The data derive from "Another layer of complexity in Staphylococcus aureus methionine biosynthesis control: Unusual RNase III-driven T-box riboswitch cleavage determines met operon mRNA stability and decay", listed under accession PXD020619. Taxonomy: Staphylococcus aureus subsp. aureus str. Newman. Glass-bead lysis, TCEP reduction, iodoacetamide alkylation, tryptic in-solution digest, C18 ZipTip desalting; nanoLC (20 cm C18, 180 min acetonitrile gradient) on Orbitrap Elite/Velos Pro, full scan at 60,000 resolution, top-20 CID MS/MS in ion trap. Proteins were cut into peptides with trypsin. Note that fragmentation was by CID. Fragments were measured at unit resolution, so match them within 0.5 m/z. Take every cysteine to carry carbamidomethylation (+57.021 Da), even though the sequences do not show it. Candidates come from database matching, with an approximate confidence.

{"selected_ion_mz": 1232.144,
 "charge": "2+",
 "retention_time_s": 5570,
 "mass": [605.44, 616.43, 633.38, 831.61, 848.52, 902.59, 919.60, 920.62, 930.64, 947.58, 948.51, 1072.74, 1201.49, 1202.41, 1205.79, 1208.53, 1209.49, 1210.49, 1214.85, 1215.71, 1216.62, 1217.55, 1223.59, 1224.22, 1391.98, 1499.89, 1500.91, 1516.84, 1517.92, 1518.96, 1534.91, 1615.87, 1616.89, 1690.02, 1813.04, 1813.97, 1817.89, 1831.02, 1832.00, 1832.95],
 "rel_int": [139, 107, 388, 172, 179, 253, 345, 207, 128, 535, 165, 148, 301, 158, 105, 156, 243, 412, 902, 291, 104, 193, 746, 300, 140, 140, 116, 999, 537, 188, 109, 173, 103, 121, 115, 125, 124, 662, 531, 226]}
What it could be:
#1 RTFVEGSAVPSLFGIQQGASGQAR: probable
Share of listed intensity explained: 61% | Bond coverage: 7 of 23 | From protein: Ketol-acid reductoisomerase (NADP(+)) (ilvC, A6QIQ2) | Residues: 138-161 | Protein's organism: Staphylococcus aureus
Peak annotations: 902.59 y9; 1072.74 y11; 1516.84 y15; 1615.87 y16; 1831.02 y19; 633.38 b5; 848.52 b8; 947.58 b9; 1690.02 b16; 1817.89 b17; 1499.89 y15-NH3; 1813.04 y19-H2O; 616.43 b5-NH3; 930.64 b9-NH3; 605.44 a5; 919.60 a9; 1223.59 p-H2O++; 948.51 b9 13C; 1500.91 y15-NH3 13C; 1517.92 y15 13C; 1616.89 y16 13C; 1832.00 y19 13C